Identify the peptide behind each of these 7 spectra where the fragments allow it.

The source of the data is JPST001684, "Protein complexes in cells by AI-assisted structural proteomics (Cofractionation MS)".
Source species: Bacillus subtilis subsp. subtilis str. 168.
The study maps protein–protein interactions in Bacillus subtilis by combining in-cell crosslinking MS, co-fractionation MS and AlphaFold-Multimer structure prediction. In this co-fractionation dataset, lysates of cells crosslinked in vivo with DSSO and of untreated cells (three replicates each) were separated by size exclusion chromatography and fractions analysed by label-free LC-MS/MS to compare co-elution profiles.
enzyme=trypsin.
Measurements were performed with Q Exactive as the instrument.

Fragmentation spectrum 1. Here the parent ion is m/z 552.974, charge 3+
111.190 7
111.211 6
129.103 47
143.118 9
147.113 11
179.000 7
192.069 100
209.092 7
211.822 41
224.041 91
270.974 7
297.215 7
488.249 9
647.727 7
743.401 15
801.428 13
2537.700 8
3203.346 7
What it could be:
#1 KTVTNGAALTAYYRK [0.60]
Annotated peaks: y1-H2O = 129.103; y1 = 147.113; b8 = 743.401; y6 = 801.428

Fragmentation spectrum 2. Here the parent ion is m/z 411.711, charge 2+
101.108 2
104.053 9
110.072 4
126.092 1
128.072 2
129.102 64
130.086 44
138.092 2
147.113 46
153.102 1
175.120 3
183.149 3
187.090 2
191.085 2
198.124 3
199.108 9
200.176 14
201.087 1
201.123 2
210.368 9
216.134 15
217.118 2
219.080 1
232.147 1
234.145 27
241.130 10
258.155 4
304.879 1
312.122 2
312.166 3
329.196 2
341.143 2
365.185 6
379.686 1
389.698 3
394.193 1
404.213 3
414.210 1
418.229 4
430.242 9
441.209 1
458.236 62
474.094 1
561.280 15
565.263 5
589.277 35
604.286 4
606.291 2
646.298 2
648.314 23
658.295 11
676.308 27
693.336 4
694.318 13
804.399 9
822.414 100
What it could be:
#1 TRAEMSK [0.99]
Chemical formula: C32H59N11O12S
Source protein: Probable tRNA-dihydrouridine synthase 2 (dus2, O31546)
Taxon: Bacillus subtilis
Annotated peaks: imm(K) = 101.108; imm(M) = 104.053; y1-H2O = 129.102; y1-NH3 = 130.086; y1 = 147.113; int MS-CO = 191.085; int AE = 201.087; y2-H2O = 216.134; y2-NH3 = 217.118; int MS = 219.080; y2 = 234.145; b2-NH3 = 241.130; b2 = 258.155; b3-NH3 = 312.166; b3 = 329.196; y3 = 365.185; a4 = 430.242; b4-NH3 = 441.209; b4 = 458.236; a5 = 561.280; y5 = 565.263; b5 = 589.277; a6 = 648.314; b6-H2O = 658.295; b6 = 676.308; precursor = 822.414

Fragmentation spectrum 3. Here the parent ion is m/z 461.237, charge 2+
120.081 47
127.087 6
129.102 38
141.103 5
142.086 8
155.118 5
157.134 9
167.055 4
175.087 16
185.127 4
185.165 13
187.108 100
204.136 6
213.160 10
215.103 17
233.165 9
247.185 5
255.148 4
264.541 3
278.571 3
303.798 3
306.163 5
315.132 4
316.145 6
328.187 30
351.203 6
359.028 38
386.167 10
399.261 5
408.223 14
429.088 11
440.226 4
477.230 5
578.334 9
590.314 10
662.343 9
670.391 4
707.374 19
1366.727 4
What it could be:
#1 DVEGIGFGK [0.99]
Chemical formula: C41H64N10O14
Source protein: ATP-dependent RecD2 DNA helicase (recD2, O34481)
Taxon: Bacillus subtilis
Annotated peaks: imm(F) = 120.081; y1-H2O = 129.102; a2 = 187.108; y2 = 204.136; b2 = 215.103; a3 = 316.145; y3 = 351.203; y4 = 408.223; y6 = 578.334; y7 = 707.374

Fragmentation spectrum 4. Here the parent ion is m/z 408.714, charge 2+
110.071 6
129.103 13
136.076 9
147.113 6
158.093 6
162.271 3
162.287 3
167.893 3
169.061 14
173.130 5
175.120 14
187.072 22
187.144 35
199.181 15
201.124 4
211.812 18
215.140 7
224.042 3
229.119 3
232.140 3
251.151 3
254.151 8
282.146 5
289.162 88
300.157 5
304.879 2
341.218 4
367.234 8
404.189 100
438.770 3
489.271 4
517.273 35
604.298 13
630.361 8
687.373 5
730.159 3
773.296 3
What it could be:
#1 EGLIDGGR [0.99]
Chemical formula: C33H57N11O13
Source protein: Putative esterase YitV (yitV, P70948)
Taxon: Bacillus subtilis
Annotated peaks: y1-NH3 = 158.093; b2-H2O = 169.061; y1 = 175.120; b2 = 187.072; int ID-CO = 201.124; int ID = 229.119; y2 = 232.140; b3-H2O = 282.146; y3 = 289.162; b3 = 300.157; y4 = 404.189; y5 = 517.273; y6 = 630.361; y7 = 687.373

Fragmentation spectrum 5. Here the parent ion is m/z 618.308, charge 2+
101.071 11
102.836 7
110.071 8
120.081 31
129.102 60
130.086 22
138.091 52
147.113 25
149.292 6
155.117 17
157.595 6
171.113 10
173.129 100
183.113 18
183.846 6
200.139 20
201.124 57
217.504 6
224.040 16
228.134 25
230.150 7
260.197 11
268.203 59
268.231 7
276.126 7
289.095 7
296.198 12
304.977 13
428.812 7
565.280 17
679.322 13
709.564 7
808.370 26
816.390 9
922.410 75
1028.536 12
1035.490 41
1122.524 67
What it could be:
#1 ISLNENC[+71.0371]MLK [0.90]
Source protein: Chemotaxis protein CheA (cheA, P29072)
Taxon: Bacillus subtilis
Annotated peaks: y1-H2O = 129.102; y1-NH3 = 130.086; y1 = 147.113; a2 = 173.129; b2-H2O = 183.113; int LN-CO = 200.139; b2 = 201.124; int LN = 228.134; y2 = 260.197; int NC[+71.0371] = 289.095; b3-H2O = 296.198; y4 = 565.280; y5 = 679.322; y6 = 808.370; y7 = 922.410; y8 = 1035.490; y9 = 1122.524

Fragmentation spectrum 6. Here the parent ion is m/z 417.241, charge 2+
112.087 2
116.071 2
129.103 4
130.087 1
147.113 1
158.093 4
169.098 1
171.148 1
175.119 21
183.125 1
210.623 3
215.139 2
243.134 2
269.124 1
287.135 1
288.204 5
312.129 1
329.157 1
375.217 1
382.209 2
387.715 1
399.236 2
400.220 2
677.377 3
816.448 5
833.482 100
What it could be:
#1 RAFLNGR [0.98]
Chemical formula: C36H60N14O9
Source protein: tRNA modification GTPase MnmE (mnmE, P25811)
Taxon: Bacillus subtilis
Annotated peaks: imm(R-NH3) = 112.087; y1-NH3 = 158.093; y1 = 175.119; y3-NH3 = 329.157; b3 = 375.217; y6 = 677.377

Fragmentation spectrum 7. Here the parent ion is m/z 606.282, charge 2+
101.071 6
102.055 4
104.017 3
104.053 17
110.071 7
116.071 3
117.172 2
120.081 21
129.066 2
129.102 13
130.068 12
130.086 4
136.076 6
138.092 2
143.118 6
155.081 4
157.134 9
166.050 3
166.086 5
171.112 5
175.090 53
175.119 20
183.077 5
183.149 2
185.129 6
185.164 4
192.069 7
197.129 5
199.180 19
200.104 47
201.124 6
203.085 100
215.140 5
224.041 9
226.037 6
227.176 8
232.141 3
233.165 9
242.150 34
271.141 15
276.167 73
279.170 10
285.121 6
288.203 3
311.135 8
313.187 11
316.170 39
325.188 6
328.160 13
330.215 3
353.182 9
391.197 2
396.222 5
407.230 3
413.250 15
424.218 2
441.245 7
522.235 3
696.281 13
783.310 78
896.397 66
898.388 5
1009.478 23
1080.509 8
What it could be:
#1 MAILSC[+71.0371]MDTR [0.90]
Source protein: Putative carbonic anhydrase YtiB (ytiB, O34872)
Taxon: Bacillus subtilis
Annotated peaks: imm(M) = 104.053; int AI-CO = 157.134; a2 = 175.090; y1 = 175.119; int AI = 185.129; int IL-CO = 199.180; int LS = 201.124; b2 = 203.085; int IL = 227.176; y2 = 276.167; b3 = 316.170; y3 = 391.197; y4 = 522.235; y5 = 696.281; y6 = 783.310; y7 = 896.397; y8 = 1009.478; y9 = 1080.509